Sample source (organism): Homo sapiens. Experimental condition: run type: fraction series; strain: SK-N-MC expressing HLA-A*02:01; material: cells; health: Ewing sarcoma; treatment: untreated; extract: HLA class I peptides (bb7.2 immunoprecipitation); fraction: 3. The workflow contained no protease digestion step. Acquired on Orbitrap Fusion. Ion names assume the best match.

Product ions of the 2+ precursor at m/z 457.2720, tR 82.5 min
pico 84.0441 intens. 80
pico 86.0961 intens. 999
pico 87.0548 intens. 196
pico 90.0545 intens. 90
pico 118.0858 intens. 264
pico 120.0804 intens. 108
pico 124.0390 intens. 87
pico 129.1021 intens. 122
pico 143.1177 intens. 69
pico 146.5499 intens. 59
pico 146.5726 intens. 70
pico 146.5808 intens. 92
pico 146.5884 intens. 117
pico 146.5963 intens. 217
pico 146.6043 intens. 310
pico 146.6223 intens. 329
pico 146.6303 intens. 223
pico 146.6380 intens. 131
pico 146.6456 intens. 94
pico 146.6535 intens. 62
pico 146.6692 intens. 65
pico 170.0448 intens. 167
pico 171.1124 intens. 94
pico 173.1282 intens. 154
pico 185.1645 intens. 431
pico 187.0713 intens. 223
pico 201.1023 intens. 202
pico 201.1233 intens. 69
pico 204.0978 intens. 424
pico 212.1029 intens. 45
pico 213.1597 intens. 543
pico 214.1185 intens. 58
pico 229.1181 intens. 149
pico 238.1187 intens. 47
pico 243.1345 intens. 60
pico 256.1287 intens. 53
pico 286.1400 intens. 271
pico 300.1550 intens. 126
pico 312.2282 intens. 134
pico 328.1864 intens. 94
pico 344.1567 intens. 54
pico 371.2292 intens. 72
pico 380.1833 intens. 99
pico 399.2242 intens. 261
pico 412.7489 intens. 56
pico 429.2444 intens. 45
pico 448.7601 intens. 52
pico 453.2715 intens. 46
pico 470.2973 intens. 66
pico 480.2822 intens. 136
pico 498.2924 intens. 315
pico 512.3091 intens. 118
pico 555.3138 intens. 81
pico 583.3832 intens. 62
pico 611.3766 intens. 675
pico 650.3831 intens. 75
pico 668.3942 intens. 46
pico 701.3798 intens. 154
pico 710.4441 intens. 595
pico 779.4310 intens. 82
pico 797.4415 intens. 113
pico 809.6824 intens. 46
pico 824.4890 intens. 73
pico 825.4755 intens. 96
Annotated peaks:
- 90.05: y1 +A
- 204.10: y2 +N
- 701.38: y7
- 213.16: b2 +VL
- 312.23: b3 +V
- 498.29: b5 +AD
- 611.38: b6 +L
- 710.44: b7 +V
- 824.49: b8 +N
- 187.07: y2-NH3
- 286.14: y3-NH3
- 399.22: y4-NH3
- 797.44: y8-NH3
- 480.28: b5-H2O
- 185.16: a2
- 470.30: a5
- 583.38: a6
- 448.76: precursor-NH3++
- 143.12: internal VA-CO
- 171.11: internal VA
- 201.12: internal DL-CO
- 214.12: internal VN
- 229.12: internal DL
- 300.16: internal ADL
- 328.19: internal DLV
- 86.10: imm L/I
- 87.05: imm N
Plausible peptides: {"VLVADLVNA": "very high"}
Molecular formula: C41H72N10O13; Calculated mass: 912.5280 Da; Explained intensity: 61%; Backbone bonds with an ion: 6 of 8; From protein: E3 ubiquitin-protein ligase XIAP (XIAP, P98170); Organism: Homo sapiens